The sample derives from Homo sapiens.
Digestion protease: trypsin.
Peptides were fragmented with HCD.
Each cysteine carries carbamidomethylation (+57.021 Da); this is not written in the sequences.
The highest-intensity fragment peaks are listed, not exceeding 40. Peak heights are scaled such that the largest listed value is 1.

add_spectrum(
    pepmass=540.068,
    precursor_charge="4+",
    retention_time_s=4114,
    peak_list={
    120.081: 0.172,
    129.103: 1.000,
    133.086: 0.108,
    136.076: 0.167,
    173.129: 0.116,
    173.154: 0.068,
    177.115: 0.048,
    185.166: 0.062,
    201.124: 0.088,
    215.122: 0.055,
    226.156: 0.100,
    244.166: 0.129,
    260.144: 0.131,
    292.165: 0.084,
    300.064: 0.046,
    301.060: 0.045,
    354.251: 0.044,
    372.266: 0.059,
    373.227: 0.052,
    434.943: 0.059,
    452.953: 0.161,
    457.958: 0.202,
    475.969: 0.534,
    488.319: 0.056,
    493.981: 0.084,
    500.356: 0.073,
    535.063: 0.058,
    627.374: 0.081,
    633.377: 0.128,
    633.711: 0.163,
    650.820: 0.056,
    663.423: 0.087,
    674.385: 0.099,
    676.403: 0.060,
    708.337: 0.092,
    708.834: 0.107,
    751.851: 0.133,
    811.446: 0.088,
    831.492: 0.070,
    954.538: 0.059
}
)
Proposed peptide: MKLVLRWYLSGFYKKPK - near certain, 99%
PTMs: none | Formula: C106H165N25O21S | Calculated monoisotopic mass: 2156.2333 Da | Intensity explained: 49% | From protein: Oxysterol-binding protein-related protein 5 (OSBPL5, Q9H0X9) | Species: Homo sapiens | Order not shown by the fragments: M1-K2, V4-L9, S10-G11, P16-K17
Identified fragments:
244.166 y2
372.266 y3
500.356 y4
663.423 y5
954.538 y8
633.377 y15(3+)
260.144 b2
373.227 b3
674.385 b11(2+)
129.103 y1-H2O
226.156 y2-H2O
354.251 y3-H2O
120.081 imm. F
136.076 imm. Y
633.711 y15(3+) M+1